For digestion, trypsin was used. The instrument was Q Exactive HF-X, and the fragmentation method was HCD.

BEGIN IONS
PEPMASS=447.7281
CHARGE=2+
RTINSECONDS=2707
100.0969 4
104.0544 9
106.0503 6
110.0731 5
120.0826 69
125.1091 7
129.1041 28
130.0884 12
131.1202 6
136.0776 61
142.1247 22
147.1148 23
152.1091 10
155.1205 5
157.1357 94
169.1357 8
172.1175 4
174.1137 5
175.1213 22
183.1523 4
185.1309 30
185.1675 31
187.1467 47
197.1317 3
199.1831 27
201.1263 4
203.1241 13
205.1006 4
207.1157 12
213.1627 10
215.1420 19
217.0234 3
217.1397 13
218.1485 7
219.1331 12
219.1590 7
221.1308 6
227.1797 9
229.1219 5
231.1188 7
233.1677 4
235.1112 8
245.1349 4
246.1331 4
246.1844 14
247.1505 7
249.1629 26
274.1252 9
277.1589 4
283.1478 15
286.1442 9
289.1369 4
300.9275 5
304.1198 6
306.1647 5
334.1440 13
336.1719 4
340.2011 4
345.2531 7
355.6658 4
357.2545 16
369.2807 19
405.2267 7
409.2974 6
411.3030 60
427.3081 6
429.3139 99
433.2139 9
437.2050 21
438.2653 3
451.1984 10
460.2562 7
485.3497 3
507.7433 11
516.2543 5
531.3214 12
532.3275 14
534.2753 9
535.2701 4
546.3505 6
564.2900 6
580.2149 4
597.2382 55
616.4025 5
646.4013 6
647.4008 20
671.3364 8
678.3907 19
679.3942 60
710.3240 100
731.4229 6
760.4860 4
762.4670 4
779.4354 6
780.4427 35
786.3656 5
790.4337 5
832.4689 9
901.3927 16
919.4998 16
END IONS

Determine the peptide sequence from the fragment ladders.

The precursor is at m/z 447.7281, its charge is 2+, and its neutral mass is 893.442 Da.

Series: y; read from: C-terminus; start: water plus a proton (19.018):
y1 175.1213: +156.1035 = R
y2 306.1647: +131.0434 = M
y3 437.2050: +131.0403 = M
y4 597.2382: +160.0332 = C(+57.02)
y5 710.3240: +113.0858 = L/I
Delta (MH+ - last y): 184.12 = tentatively A + L/I, order unknown

Together the steps give (184.12 Da)LC(cam)MMR, with each open stretch written as its mass. Read L as L or I.

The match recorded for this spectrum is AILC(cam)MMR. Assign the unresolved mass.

184.12 = AI (calculated 184.121)
The whole peptide comes to 893.429 Da, against 893.442 measured.

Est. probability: 0.98
Identified fragments:
710.3240: y5
157.1357: a2
597.2382: y4
185.1309: b2
175.1213: y1
437.2050: y3
104.0544: immonium M
306.1647: y2
355.6658: y5 2+
289.1369: y2-NH3
580.2149: y4-NH3
Another precursor seems to contribute: LYFSTDMKPIK (3+, m/z 448.25): y1 147.1148, b2 277.1589, y3 357.2545, y4 485.3497, y6 731.4229, y7 832.4689, y8 919.4998